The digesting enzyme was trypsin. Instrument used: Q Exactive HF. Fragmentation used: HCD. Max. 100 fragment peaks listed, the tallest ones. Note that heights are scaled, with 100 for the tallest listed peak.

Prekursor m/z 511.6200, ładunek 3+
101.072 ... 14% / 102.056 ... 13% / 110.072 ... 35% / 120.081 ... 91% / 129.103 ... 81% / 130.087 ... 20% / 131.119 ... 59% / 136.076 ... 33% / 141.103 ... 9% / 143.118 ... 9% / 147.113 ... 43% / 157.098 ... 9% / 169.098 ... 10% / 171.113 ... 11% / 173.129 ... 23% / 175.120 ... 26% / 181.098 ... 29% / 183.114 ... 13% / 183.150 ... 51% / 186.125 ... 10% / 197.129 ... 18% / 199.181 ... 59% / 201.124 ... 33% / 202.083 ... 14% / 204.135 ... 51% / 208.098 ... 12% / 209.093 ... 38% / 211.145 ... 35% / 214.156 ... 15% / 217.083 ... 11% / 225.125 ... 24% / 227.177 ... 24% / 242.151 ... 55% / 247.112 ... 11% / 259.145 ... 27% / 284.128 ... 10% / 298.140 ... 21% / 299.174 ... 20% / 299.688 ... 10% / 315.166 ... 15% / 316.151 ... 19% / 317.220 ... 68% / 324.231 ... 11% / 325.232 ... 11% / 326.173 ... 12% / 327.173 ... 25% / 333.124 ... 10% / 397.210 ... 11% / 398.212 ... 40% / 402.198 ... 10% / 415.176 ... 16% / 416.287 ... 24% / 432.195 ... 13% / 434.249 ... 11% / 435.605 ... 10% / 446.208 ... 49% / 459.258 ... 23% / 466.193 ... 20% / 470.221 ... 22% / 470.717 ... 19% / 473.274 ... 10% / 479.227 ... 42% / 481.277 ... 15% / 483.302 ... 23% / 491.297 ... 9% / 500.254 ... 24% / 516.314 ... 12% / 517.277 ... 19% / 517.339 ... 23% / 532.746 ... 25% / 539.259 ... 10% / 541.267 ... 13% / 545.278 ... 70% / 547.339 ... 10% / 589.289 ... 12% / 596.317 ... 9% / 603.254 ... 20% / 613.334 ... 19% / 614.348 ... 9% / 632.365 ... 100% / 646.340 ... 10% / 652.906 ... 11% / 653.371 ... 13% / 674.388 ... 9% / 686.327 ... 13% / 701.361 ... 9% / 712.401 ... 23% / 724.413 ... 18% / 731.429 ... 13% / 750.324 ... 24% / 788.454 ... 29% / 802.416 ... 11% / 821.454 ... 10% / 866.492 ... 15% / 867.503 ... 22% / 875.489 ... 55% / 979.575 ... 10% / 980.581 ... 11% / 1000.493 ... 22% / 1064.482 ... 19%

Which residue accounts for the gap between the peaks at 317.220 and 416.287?
The interval measures 99.067 and matches valine (V), residue mass 99.068.

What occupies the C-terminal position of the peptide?
The residue is lysine (K).

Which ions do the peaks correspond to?
mz,ion
147.113,y1
204.135,y2
317.220,y3
416.287,y4
517.339,y5
632.365,y6
731.429,y7
788.454,y8
875.489,y9
171.113,b2
299.174,b3
446.208,b4
545.278,b5
802.416,b8
129.103,y1-H2O
130.087,y1-NH3
186.125,y2-H2O
614.348,y6-H2O
481.277,b5-CH4SO
143.118,a2
298.140,internal VDT-H2O
316.151,internal VDT
333.124,internal GQM(+15.99)
432.195,internal GQM(+15.99)V
101.072,immonium Q

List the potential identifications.
LGQM(+15.99)VLSGVDTVLGK
Probability correct: 99%
Other candidates: nothing close

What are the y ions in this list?
y1, y2, y3, y4, y5, y6, y7, y8 and y9.